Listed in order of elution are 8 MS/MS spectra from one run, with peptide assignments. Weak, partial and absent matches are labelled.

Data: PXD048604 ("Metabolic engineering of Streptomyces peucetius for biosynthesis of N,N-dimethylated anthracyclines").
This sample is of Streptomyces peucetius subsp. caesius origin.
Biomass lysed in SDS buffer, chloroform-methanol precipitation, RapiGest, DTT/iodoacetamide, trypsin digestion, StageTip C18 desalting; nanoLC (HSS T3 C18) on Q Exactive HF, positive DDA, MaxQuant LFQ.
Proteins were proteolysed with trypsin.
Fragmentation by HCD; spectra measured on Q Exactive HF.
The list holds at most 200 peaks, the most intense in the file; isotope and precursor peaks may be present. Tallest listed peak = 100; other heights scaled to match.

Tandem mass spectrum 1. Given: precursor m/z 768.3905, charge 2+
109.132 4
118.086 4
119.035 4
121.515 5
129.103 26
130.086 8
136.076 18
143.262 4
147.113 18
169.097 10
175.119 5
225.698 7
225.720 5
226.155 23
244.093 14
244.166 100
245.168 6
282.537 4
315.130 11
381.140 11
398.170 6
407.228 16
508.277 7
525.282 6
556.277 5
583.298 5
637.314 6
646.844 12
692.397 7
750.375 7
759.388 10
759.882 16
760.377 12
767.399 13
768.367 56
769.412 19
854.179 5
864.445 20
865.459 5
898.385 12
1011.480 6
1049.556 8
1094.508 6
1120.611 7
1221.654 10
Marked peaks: [(147.113, "y1 +K"), (244.166, "y2 +P"), (407.228, "y3 +Y"), (508.277, "y4 +T"), (692.397, "y6 +AI"), (864.445, "y8 +GD"), (1049.556, "y9 +K(+57.02)"), (525.282, "y9++"), (1221.654, "y11 +TA"), (646.844, "y12++ +A"), (244.093, "b2 +QD"), (315.130, "b3 +A"), (129.103, "y1-H2O"), (130.086, "y1-NH3"), (226.155, "y2-H2O"), (398.170, "b4-H2O"), (898.385, "b9-NH3"), (1011.480, "b10-NH3"), (556.277, "b11-H2O++"), (759.388, "p-H2O++"), (759.882, "p-NH3++"), (136.076, "imm. Y"), (245.168, "y2 isotope"), (760.377, "p-NH3++ isotope")]
Best candidate: QDATAK(+57.02)GDAITYPK (prob. 75%)

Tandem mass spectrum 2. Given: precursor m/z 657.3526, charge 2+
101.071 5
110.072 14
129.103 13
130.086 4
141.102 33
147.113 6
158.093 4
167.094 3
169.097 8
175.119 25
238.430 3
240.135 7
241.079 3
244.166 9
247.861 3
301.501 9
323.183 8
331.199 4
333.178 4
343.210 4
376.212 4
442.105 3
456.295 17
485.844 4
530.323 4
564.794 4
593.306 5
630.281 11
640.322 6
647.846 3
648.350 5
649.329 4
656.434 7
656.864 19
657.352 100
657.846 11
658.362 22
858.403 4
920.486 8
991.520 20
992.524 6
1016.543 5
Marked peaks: [(175.119, "y1 +R"), (343.210, "y3 +PA"), (456.295, "y4 +L"), (920.486, "y8"), (991.520, "y9 +A"), (593.306, "y10++ +H(+57.02)"), (323.183, "b2 +KH(+57.02)"), (858.403, "b7"), (158.093, "y1-NH3"), (376.212, "b3-H2O"), (648.350, "p-H2O++"), (657.352, "p++"), (141.102, "int PA-CO"), (169.097, "int PA"), (110.072, "imm. H"), (992.524, "y9 isotope")]
Best candidate: KH(+57.02)ASVYDLPAR (prob. 70%)

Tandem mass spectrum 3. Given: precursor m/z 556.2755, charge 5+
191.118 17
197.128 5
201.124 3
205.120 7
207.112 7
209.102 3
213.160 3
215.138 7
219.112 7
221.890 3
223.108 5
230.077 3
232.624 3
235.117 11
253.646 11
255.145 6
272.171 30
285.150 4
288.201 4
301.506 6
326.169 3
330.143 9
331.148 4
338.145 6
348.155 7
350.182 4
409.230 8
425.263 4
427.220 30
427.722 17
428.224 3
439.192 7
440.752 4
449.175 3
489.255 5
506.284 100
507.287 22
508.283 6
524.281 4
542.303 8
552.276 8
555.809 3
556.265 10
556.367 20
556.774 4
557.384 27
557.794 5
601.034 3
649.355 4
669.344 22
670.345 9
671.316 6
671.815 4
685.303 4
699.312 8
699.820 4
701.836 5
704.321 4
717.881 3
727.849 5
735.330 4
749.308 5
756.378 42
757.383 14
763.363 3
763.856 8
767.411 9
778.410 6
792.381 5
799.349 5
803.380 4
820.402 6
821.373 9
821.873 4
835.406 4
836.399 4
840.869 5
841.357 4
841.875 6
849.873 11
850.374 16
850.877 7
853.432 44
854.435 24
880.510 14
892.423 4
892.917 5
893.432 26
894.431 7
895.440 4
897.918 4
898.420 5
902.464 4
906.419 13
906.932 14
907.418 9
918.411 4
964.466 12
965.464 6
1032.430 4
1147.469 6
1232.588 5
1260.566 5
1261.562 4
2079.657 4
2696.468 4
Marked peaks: [(272.171, "y2 +PR"), (409.230, "y3 +H"), (205.120, "y3++"), (506.284, "y4 +P"), (253.646, "y4++"), (669.344, "y5 +Y"), (756.378, "y6 +S"), (853.432, "y7 +P"), (427.220, "y7++"), (285.150, "y7+++"), (215.138, "b2 +LT"), (552.276, "b5 +EAH"), (727.849, "b12++"), (763.363, "b13++ +A"), (820.402, "b15++ +GG"), (906.419, "b17++ +N(+0.98)G"), (255.145, "y2-NH3"), (489.255, "y4-NH3"), (836.399, "y7-NH3"), (197.128, "b2-H2O"), (326.169, "b3-H2O"), (524.281, "a5"), (209.102, "int AH"), (230.077, "int DN"), (235.117, "int PH"), (330.143, "int PSY-H2O"), (338.145, "int EAH"), (348.155, "int PSY"), (439.192, "int TEAH"), (331.148, "int PSY-H2O isotope"), (427.722, "y7++ isotope"), (428.224, "y7++ 2nd isotope"), (507.287, "y4 isotope"), (670.345, "y5 isotope"), (757.383, "y6 isotope"), (854.435, "y7 isotope")]
Best candidate: LTEAHLDNFRQEAGGN(+0.98)GLPSYPHPR (prob. 30%); else LTEAHLDN(+0.98)FRQEAGGNGLPSYPHPR (prob. 5%)

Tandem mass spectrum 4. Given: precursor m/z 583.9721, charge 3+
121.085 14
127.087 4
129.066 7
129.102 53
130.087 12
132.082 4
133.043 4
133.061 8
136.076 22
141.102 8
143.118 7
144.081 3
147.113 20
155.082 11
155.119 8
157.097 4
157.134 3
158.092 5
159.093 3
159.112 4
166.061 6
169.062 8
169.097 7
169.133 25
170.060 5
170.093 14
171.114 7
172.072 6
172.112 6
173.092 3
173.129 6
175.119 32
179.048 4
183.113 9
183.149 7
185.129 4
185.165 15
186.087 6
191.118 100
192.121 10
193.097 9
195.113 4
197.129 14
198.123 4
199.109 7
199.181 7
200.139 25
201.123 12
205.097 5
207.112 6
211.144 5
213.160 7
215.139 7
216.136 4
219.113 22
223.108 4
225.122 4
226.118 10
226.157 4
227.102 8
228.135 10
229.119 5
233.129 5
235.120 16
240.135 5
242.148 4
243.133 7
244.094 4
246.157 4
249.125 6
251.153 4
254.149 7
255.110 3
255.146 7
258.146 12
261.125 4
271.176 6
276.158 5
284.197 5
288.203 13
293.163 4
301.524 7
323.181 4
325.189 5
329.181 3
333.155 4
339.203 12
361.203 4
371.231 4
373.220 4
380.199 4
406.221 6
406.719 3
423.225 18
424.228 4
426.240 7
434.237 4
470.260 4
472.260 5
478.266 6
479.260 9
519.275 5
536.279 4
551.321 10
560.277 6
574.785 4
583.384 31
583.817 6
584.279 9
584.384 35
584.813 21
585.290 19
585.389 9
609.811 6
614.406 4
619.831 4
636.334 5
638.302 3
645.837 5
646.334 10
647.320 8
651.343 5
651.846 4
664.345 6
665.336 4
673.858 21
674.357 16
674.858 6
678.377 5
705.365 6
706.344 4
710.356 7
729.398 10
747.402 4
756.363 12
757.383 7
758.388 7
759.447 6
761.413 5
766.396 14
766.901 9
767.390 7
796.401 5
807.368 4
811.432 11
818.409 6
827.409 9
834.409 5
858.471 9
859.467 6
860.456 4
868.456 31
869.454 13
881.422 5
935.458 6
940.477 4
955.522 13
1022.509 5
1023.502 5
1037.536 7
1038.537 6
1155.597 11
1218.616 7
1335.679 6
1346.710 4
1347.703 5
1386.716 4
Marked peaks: [(147.113, "y1 +K"), (276.158, "y2 +E"), (423.225, "y3 +F"), (551.321, "y4 +K"), (811.432, "y6 +PY"), (406.221, "y6++"), (868.456, "y7 +G"), (1218.616, "y11"), (609.811, "y11++"), (1346.710, "y12 +K"), (673.858, "y12++"), (766.396, "y14++ +GQ"), (219.113, "b2 +AF"), (664.345, "b13++"), (129.102, "y1-H2O"), (130.087, "y1-NH3"), (258.146, "y2-H2O"), (757.383, "y14-H2O++"), (191.118, "a2"), (254.149, "int PVG"), (333.155, "int FGQ"), (136.076, "imm. Y"), (192.121, "a2 isotope"), (424.228, "y3 isotope"), (674.357, "y12++ isotope"), (674.858, "y12++ 2nd isotope"), (766.901, "y14++ isotope"), (869.454, "y7 isotope"), (1347.703, "y12 isotope")]
Best candidate: AFGQKPVGN(-17.03)GPYKFEK (prob. 70%)

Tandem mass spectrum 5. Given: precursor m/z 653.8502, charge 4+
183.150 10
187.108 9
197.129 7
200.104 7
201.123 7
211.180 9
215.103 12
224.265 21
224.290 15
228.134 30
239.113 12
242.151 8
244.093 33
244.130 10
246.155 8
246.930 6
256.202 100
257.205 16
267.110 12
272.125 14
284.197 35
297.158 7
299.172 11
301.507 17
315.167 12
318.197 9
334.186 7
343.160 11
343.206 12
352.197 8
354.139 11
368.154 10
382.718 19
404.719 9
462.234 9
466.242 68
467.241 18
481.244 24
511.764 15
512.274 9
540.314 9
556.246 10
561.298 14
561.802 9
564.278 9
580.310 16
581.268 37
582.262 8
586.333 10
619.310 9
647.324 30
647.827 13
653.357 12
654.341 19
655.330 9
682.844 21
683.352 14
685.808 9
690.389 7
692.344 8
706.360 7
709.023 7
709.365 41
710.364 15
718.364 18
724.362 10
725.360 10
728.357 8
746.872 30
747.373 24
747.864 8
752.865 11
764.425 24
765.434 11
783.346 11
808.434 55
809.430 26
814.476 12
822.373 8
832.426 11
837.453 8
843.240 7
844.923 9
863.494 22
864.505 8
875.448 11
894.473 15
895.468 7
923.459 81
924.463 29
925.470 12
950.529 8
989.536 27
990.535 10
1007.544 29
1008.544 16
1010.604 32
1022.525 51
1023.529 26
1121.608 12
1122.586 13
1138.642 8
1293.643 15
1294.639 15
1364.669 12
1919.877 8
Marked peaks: [(246.155, "y2 +AR"), (466.242, "y4 +GY"), (581.268, "y5 +D"), (709.365, "y6 +K"), (808.434, "y7 +V"), (404.719, "y7++"), (923.459, "y8 +D"), (462.234, "y8++"), (1022.525, "y9 +V"), (511.764, "y9++"), (1121.608, "y10 +V"), (561.298, "y10++"), (1293.643, "y12 +GD"), (647.324, "y12++"), (1364.669, "y13 +A"), (682.844, "y13++"), (718.364, "y14++ +A"), (746.872, "y15++ +G"), (875.448, "y18++ +SGL"), (284.197, "b2 +(+57.02)-II"), (318.197, "b5++ +LTH"), (764.425, "b6 +E"), (382.718, "b6++"), (863.494, "b7 +V"), (950.529, "b8 +S"), (1007.544, "b9 +G"), (692.344, "y6-NH3"), (989.536, "b9-H2O"), (256.202, "a2"), (187.108, "int VS"), (200.104, "int GAA"), (215.103, "int DV"), (228.134, "int GLG"), (239.113, "int TH"), (242.151, "int LGA"), (244.093, "int AGD"), (244.130, "int KD"), (267.110, "int HE"), (272.125, "int GDV"), (299.172, "int GLGA"), (315.167, "int SGLG"), (334.186, "int LTH-H2O"), (343.160, "int AGDV"), (352.197, "int LTH"), (368.154, "int THE"), (481.244, "int LTHE"), (257.205, "a2 isotope"), (467.241, "y4 isotope"), (561.802, "y10++ isotope"), (647.827, "y12++ isotope"), (683.352, "y13++ isotope"), (710.364, "y6 isotope"), (747.373, "y15++ isotope"), (765.434, "b6 isotope"), (809.430, "y7 isotope"), (864.505, "b7 isotope"), (924.463, "y8 isotope"), (925.470, "y8 2nd isotope"), (990.535, "b9-H2O isotope"), (1008.544, "b9 isotope"), (1023.529, "y9 isotope"), (1294.639, "y12 isotope")]
Best candidate: (+57.02)-IILTHEVSGLGAAGDVVDVKDGYAR (prob. 55%)

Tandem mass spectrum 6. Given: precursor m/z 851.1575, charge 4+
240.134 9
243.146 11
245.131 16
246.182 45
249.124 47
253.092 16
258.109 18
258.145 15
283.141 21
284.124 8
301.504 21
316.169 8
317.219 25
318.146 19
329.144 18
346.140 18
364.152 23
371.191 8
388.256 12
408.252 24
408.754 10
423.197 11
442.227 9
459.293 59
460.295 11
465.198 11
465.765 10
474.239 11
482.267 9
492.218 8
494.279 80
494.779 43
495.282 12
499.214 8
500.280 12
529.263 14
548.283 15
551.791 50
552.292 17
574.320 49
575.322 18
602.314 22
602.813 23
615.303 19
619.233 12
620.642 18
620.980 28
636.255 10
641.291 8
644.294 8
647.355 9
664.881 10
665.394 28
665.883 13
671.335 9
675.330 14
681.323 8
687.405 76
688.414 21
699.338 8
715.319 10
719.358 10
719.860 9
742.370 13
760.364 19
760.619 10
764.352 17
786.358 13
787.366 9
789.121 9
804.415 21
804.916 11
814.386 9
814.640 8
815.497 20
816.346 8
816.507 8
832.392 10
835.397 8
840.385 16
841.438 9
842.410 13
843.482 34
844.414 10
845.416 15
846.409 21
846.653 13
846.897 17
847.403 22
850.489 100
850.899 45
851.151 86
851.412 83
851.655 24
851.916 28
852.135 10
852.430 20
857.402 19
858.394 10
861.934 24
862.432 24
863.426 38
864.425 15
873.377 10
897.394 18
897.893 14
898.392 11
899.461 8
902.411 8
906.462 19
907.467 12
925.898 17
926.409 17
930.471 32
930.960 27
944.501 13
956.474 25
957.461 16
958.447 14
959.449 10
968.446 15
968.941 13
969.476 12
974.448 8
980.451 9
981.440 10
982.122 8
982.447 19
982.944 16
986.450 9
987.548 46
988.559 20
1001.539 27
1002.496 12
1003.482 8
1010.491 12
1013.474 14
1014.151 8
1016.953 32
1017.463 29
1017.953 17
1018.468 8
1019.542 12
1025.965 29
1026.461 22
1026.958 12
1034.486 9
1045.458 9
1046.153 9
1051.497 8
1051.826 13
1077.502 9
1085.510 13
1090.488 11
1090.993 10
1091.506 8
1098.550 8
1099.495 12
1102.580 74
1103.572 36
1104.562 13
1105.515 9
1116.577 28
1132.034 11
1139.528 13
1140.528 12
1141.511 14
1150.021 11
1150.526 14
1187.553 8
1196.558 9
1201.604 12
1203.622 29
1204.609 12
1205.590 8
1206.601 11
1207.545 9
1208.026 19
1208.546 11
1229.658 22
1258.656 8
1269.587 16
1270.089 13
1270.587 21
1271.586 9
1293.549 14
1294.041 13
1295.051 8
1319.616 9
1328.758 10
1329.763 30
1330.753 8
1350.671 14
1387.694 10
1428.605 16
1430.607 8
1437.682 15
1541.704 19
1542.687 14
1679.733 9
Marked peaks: [(246.182, "y2 +VK"), (317.219, "y3 +A"), (388.256, "y4 +A"), (459.293, "y5 +A"), (574.320, "y6 +D"), (687.405, "y7 +L"), (815.497, "y8 +K"), (408.252, "y8++"), (465.765, "y9++ +D"), (987.548, "y10 +G"), (494.279, "y10++"), (1102.580, "y11 +N(+0.98)"), (551.791, "y11++"), (1203.622, "y12 +T"), (602.314, "y12++"), (1350.671, "y13 +F"), (719.358, "y14++ +S"), (804.415, "y16++ +GL"), (861.934, "y17++ +D"), (930.471, "y18++ +H"), (620.642, "y18+++"), (1269.587, "y23++"), (1051.497, "y29+++"), (249.124, "b2 +FT"), (364.152, "b3 +D"), (465.198, "b4 +T"), (636.255, "b6 +GN"), (764.352, "b7 +K"), (863.426, "b8 +V"), (1010.491, "b9 +F"), (1139.528, "b10 +E"), (1428.605, "b12 +C(+57.02)E"), (1541.704, "b13 +L"), (897.394, "b15++ +HD"), (925.898, "b16++ +G"), (982.447, "b17++ +L"), (1025.965, "b18++ +S"), (1099.495, "b19++ +F"), (1150.021, "b20++ +T"), (1207.545, "b21++ +N(+0.98)"), (1293.549, "b23++ +GD"), (981.440, "b26+++ +KLD"), (1542.687, "b28++ +AA"), (1085.510, "b30+++ +AV"), (1187.553, "y22-NH3++"), (346.140, "b3-H2O"), (619.233, "b6-NH3"), (845.416, "b8-H2O"), (641.291, "b11-H2O++"), (1016.953, "b18-H2O++"), (1090.488, "b19-H2O++"), (1141.511, "b20-NH3++"), (846.409, "p-H2O++++"), (846.653, "p-NH3++++"), (240.134, "int GLS-H2O"), (243.146, "int NK"), (253.092, "int HD"), (258.109, "int DAA"), (258.145, "int GLS"), (329.144, "int DAAA"), (371.191, "int LDAA"), (423.197, "int LHDG"), (408.754, "y8++ isotope"), (460.295, "y5 isotope"), (494.779, "y10++ isotope"), (495.282, "y10++ 2nd isotope"), (552.292, "y11++ isotope"), (575.322, "y6 isotope"), (602.813, "y12++ isotope"), (620.980, "y18+++ isotope"), (688.414, "y7 isotope"), (719.860, "y14++ isotope"), (804.916, "y16++ isotope"), (816.507, "y8 isotope"), (846.897, "p-NH3++++ isotope"), (862.432, "y17++ isotope"), (864.425, "b8 isotope"), (897.893, "b15++ isotope"), (898.392, "b15++ 2nd isotope"), (982.944, "b17++ isotope"), (988.559, "y10 isotope"), (1017.463, "b18-H2O++ isotope"), (1026.461, "b18++ isotope"), (1026.958, "b18++ 2nd isotope"), (1051.826, "y29+++ isotope"), (1090.993, "b19-H2O++ isotope"), (1140.528, "b10 isotope"), (1150.526, "b20++ isotope"), (1270.089, "y23++ isotope"), (1270.587, "y23++ 2nd isotope"), (1294.041, "b23++ isotope")]
Best candidate: FTDTGNKVFEC(+57.02)ELHDGLSFTN(+0.98)GDKLDAAAVK as its M+1 isotope (prob. 90%)
PTMs: carbamidomethylation on C11 and deamidation on N21 | Chemical formula: C148H226N38O52S

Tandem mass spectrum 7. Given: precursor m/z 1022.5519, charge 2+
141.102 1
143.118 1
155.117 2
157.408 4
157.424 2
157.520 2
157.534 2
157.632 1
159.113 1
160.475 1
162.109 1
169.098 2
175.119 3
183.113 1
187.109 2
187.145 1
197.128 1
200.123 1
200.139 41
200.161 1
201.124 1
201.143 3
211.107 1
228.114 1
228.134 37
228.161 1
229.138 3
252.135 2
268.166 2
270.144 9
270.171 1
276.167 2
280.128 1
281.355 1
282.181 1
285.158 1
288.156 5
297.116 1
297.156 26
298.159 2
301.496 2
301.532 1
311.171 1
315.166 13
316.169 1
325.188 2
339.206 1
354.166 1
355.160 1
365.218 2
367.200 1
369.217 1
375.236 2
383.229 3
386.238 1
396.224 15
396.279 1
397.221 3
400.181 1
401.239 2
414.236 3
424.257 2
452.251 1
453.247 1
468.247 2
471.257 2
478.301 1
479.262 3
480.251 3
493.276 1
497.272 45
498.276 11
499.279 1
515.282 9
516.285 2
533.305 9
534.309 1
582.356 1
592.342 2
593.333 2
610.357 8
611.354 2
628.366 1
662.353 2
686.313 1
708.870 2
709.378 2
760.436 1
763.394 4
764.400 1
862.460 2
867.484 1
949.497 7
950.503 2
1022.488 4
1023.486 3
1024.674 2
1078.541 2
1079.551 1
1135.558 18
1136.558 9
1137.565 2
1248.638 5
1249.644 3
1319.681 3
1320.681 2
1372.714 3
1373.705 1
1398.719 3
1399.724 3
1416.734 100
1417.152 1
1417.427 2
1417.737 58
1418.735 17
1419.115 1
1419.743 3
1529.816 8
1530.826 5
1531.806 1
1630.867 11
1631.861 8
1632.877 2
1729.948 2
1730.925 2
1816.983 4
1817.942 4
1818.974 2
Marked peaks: [(175.119, "y1 +R"), (276.167, "y2 +T"), (375.236, "y3 +V"), (533.305, "y5 +GT"), (662.353, "y6 +E"), (763.394, "y7 +T"), (862.460, "y8 +V"), (949.497, "y9 +S"), (1078.541, "y10 +E"), (1135.558, "y11 +G"), (1248.638, "y12 +L"), (1319.681, "y13 +A"), (1416.734, "y14 +P"), (708.870, "y14++"), (1529.816, "y15 +L"), (1630.867, "y16 +T"), (1729.948, "y17 +V"), (1816.983, "y18 +S"), (228.134, "b2 +(+57.02)-AV"), (315.166, "b3 +S"), (414.236, "b4 +V"), (515.282, "b5 +T"), (628.366, "b6 +L"), (1398.719, "y14-H2O"), (297.156, "b3-H2O"), (396.224, "b4-H2O"), (497.272, "b5-H2O"), (610.357, "b6-H2O"), (200.139, "a2"), (386.238, "a4"), (141.102, "int PA-CO"), (159.113, "int VS-CO"), (169.098, "int PA"), (183.113, "int VT-H2O"), (187.109, "int VS"), (201.124, "int VT"), (270.144, "int SVT-H2O"), (282.181, "int LPA"), (288.156, "int SVT"), (383.229, "int TLPA"), (401.239, "int SVTL"), (468.247, "int PALGE"), (201.143, "a2 isotope"), (229.138, "b2 isotope"), (298.159, "b3-H2O isotope"), (316.169, "b3 isotope"), (498.276, "b5-H2O isotope"), (499.279, "b5-H2O 2nd isotope"), (516.285, "b5 isotope"), (534.309, "y5 isotope"), (709.378, "y14++ isotope"), (764.400, "y7 isotope"), (950.503, "y9 isotope"), (1079.551, "y10 isotope"), (1136.558, "y11 isotope"), (1137.565, "y11 2nd isotope"), (1249.644, "y12 isotope"), (1320.681, "y13 isotope"), (1399.724, "y14-H2O isotope"), (1417.737, "y14 isotope"), (1418.735, "y14 2nd isotope"), (1419.743, "y14 3rd isotope"), (1530.826, "y15 isotope"), (1631.861, "y16 isotope"), (1632.877, "y16 2nd isotope")]
Best candidate: (+57.02)-AVSVTLPALGESVTEGTVTR (prob. 70%)

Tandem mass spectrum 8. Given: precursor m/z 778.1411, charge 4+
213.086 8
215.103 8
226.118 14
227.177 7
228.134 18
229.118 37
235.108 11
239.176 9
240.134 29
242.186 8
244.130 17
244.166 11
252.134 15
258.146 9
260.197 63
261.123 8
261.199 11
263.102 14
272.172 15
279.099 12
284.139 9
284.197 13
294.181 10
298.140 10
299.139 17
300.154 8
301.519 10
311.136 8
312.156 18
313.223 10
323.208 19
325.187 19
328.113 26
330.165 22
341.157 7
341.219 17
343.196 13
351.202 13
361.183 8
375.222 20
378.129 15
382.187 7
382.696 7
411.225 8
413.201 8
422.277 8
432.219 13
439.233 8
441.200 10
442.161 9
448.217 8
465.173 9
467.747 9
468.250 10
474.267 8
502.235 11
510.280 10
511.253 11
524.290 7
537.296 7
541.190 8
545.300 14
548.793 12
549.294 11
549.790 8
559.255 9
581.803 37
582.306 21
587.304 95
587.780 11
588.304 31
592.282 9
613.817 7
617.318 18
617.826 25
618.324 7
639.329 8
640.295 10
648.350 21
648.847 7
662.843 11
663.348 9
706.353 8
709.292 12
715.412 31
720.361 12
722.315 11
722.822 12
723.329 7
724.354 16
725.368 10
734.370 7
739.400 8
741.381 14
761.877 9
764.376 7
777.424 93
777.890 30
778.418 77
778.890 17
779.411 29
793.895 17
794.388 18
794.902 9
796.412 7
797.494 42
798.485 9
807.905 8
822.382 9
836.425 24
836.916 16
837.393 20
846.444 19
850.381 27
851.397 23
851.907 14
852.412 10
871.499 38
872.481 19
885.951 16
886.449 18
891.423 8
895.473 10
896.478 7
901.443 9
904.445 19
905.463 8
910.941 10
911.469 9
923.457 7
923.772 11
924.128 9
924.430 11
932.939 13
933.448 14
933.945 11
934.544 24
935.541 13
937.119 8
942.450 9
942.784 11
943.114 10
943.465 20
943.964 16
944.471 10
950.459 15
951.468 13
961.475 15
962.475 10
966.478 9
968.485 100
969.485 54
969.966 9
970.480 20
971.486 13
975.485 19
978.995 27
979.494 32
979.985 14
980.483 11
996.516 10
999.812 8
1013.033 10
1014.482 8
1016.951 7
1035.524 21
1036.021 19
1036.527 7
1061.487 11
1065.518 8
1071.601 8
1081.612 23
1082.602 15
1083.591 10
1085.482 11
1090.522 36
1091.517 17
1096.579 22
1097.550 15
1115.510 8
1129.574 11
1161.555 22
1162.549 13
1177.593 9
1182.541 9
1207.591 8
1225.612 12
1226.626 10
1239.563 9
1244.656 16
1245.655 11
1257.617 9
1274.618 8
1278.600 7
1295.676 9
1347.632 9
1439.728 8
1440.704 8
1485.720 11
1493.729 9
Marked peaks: [(260.197, "y2 +LK"), (375.222, "y3 +D"), (587.304, "y5 +PD"), (724.354, "y6 +H"), (968.485, "y8 +PF"), (1096.579, "y9 +K"), (548.793, "y9++"), (1225.612, "y10 +E"), (662.843, "y11++ +V"), (1439.728, "y12 +D"), (720.361, "y12++"), (793.895, "y13++ +F"), (851.397, "y14++ +D"), (932.939, "y15++ +Y"), (1014.482, "y16++ +Y"), (923.457, "y23+++"), (284.197, "b3 +LGI"), (341.219, "b4 +G"), (934.544, "b10"), (1081.612, "b11 +F"), (1244.656, "b12 +Y"), (761.877, "b14++ +YD"), (942.450, "b17++ +FDV"), (950.459, "b25+++"), (242.186, "y2-H2O"), (706.353, "y6-H2O"), (1207.591, "y10-H2O"), (924.430, "y15-NH3++"), (1278.600, "y21-H2O++"), (323.208, "b4-H2O"), (313.223, "a4"), (777.890, "p++++"), (228.134, "int GIG"), (252.134, "int GPP"), (294.181, "int PPV"), (325.187, "int GIGP"), (328.113, "int PDD"), (343.196, "int VKD"), (351.202, "int GPPV"), (378.129, "int DFD"), (382.187, "int PFH"), (422.277, "int PPVK"), (441.200, "int PDDL"), (442.161, "int YYD"), (448.217, "int KDGF"), (465.173, "int HPDD"), (510.280, "int KPFH"), (541.190, "int YDFD"), (709.292, "int PFHPDD"), (261.199, "y2 isotope"), (549.294, "y9++ isotope"), (588.304, "y5 isotope"), (663.348, "y11++ isotope"), (933.448, "y15++ isotope"), (933.945, "y15++ 2nd isotope"), (935.541, "b10 isotope"), (969.485, "y8 isotope"), (970.480, "y8 2nd isotope"), (971.486, "y8 3rd isotope"), (1226.626, "y10 isotope"), (1245.655, "b12 isotope")]
Best candidate: LGIGPPVKDGFYYDFDVEKPFHPDDLK as its M+1 isotope (prob. 99%)
PTMs: none | Chemical formula: C148H210N32O42 | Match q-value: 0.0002 | Protein's organism: Streptomyces peucetius